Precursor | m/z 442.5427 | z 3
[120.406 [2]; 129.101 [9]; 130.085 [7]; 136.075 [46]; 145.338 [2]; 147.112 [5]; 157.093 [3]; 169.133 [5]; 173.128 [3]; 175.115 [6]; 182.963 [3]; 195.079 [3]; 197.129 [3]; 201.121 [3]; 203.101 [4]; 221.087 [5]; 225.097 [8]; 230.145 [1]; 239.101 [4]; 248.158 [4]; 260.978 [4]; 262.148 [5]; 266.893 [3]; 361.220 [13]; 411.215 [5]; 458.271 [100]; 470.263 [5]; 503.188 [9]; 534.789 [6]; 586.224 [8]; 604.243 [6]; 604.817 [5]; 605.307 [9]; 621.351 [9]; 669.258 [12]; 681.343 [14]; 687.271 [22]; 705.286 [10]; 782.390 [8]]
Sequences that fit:
  HSYDTTYPVSR: 0.99
Modified residues: none; Chemical formula: C58H84N16O20; Precursor mass error: +1.1 ppm; Cleavages seen: 7 of 10; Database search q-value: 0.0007; Species: Drosophila melanogaster; Measured neutral mass: 1324.606 Da
Fragment assignments:
136.075 → immonium Y
169.133 → PV-CO internal
197.129 → PV internal
203.101 → TT internal
225.097 → b2
262.148 → y2
361.220 → y3
458.271 → y4
503.188 → b4
586.224 → b5-H2O
604.243 → b5
687.271 → b6-H2O
705.286 → b6

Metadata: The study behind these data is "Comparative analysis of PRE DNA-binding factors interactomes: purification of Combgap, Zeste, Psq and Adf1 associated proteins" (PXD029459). Sample origin: Drosophila melanogaster. Sample conditions: strain: S2 cells; material: nuclear extract; extract: immunoprecipitation eluate. enzyme=trypsin. The instrument in this experiment was Orbitrap Fusion Lumos.